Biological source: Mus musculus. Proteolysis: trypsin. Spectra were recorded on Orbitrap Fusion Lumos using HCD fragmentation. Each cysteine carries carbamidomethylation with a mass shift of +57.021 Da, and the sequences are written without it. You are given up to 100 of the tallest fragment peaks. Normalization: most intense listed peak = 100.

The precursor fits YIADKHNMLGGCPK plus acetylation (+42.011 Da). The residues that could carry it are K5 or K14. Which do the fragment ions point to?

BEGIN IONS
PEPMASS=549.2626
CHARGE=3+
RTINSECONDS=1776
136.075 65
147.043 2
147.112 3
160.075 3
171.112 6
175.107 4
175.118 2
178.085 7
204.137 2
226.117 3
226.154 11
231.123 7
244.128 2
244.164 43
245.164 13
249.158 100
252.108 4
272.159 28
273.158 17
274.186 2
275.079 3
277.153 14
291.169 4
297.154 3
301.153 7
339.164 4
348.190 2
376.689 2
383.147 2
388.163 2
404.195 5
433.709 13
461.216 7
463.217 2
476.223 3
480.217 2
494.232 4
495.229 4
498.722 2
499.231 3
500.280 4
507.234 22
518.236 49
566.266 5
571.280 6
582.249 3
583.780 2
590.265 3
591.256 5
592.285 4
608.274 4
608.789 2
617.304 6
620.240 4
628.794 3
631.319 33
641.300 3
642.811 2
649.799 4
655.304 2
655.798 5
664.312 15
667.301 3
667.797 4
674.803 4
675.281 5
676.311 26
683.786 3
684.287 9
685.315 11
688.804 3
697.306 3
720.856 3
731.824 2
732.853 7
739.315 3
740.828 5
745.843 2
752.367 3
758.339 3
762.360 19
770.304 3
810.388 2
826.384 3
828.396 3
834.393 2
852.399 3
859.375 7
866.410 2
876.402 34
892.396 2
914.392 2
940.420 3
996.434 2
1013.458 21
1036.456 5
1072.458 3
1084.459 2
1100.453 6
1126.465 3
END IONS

Agreement with y2 at 244.164, y5 at 518.236 and y8 at 876.402 is found for K5 but not for K14. K5 is the site: YIADK(ac)HNMLGGCPK.

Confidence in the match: highly likely, 90%
Fragment ions:
136.075 → immonium Y
147.112 → y1
171.112 → int(LG)
226.154 → y2-H2O
244.164 → y2
249.158 → a2
252.108 → int(HN)
275.079 → int(GGC)
277.153 → b2
348.190 → b3
376.689 → b6-H2O^2
383.147 → int(HNM)
388.163 → int(LGGC)
404.195 → y3
433.709 → b7-H2O^2
461.216 → y4
463.217 → b4
494.232 → int(ADK(ac)H)
498.722 → y9-NH3^2
499.231 → b8-H2O^2
507.234 → y9^2
518.236 → y5
592.285 → y10^2
631.319 → y6
649.799 → y11^2
676.311 → y12-H2O^2
685.315 → y12^2
732.853 → y13-H2O^2
752.367 → b6-H2O
762.360 → y7
859.375 → y8-NH3
866.410 → b7-H2O
876.402 → y8
996.434 → y9-NH3
1013.458 → y9